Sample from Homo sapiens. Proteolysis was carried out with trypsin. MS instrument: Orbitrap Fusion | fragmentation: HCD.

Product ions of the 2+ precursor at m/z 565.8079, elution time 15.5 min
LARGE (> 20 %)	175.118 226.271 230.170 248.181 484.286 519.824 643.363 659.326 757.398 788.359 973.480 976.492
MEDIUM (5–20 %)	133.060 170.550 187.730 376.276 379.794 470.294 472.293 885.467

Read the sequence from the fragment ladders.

Precursor at m/z 565.8079 and 2+, hence neutral mass 1129.601 Da.

y series, C-terminal end first, starting from the mass of water plus a proton (19.018):
y1 175.118: +156.100 = R
y 659.326: +484.208 = a gap, left open
y 788.359: +129.033 = E
From the last y ion up to MH+: 342.25 = L/I with the terminal +229.16

Stepping through the b ions from the N-terminus, beginning from a proton (1.007):
b2 472.293: +471.286 = a gap that could be E + L/I, after taking off the terminal +229.16
b4 643.363: +171.070 = a gap that could be G + N
b5 757.398: +114.035 = N
b6 885.467: +128.069 = Q
Remainder from the last b ion to MH+ minus water: 227.13 = a gap that could be A + R, or L/I + N, or Q + V

Across the two ladders, b 885.467 to the complement of y 175.118: 71.03 = A

These singly charged ions give only part of the sequence: (+229.16)-LE<gap 171.070>NQAR. Mass does not tell L from I, so L stands for either.

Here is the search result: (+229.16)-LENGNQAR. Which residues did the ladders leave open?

NG accounts for the 171.070 gap (calc. 171.064).
Total: 1129.604 Da calculated, 1129.601 Da from the precursor.

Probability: 0.99
What each peak is: 230.170 [intact tag], 175.118 [y1], 757.398 [b5], 788.359 [y7], 659.326 [y6], 643.363 [b4], 472.293 [b2], 885.467 [b6]